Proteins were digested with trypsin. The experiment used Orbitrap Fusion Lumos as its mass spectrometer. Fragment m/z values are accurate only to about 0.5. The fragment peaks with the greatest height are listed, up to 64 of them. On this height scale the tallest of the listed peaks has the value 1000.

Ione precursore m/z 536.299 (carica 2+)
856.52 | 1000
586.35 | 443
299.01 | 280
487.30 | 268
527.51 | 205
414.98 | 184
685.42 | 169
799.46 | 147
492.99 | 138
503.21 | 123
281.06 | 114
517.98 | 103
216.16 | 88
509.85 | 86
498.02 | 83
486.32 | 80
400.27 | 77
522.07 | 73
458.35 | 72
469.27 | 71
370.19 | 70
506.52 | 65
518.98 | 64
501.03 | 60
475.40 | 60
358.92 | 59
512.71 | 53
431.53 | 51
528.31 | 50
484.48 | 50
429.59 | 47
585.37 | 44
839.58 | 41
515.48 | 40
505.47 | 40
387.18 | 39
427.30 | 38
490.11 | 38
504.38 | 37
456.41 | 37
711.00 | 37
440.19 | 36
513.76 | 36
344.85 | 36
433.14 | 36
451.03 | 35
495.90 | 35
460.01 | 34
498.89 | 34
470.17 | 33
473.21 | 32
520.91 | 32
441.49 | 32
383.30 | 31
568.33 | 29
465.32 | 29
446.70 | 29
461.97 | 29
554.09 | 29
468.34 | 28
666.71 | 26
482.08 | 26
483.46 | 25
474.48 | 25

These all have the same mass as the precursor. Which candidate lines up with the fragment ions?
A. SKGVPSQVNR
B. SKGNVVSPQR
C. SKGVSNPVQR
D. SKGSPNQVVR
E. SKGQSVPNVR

(B)

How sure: 99%
Ions assigned:
b2+ 216.16
b4-NH3+ 370.19
b4+ 387.18
y3+ 400.27
a5+ 458.35
b5-H2O+ 468.34
b5+ 486.32
y4+ 487.30
y9++ 492.99
precursor-H2O++ 527.51
b6+ 585.37
y5+ 586.35
y6+ 685.42
y7+ 799.46
y8+ 856.52